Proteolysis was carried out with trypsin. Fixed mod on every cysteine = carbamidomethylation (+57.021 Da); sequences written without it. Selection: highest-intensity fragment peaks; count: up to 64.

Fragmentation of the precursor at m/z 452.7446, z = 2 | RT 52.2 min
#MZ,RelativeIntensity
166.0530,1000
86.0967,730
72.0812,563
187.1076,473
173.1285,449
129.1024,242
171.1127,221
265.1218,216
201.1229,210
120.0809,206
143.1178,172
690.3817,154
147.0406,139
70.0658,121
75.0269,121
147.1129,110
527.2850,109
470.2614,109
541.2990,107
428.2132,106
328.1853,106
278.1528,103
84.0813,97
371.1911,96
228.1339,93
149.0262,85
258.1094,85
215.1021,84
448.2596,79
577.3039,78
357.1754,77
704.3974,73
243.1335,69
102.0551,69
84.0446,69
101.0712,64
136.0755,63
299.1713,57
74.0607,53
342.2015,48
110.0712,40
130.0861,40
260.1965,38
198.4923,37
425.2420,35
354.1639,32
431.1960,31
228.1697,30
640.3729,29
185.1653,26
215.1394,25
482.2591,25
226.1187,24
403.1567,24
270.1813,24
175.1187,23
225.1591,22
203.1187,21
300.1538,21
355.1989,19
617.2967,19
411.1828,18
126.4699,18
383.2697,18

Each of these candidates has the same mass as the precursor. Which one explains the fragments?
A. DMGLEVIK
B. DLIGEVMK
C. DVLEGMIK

Choice C, DVLEGMIK.

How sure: 0.98
What each peak is:
72.0812 → immonium V
84.0446 → immonium E-H2O
84.0813 → immonium K-NH3
86.0967 → immonium L/I
102.0551 → immonium E
129.1024 → y(1)-H2O
130.0861 → y(1)-NH3
147.1129 → y(1)
187.1076 → a(2)
215.1021 → b(2)
260.1965 → y(2)
300.1538 → int(LEG)
328.1853 → b(3)
342.2015 → int(VLE)
431.1960 → int(LEGM)
448.2596 → y(4)
577.3039 → y(5)
690.3817 → y(6)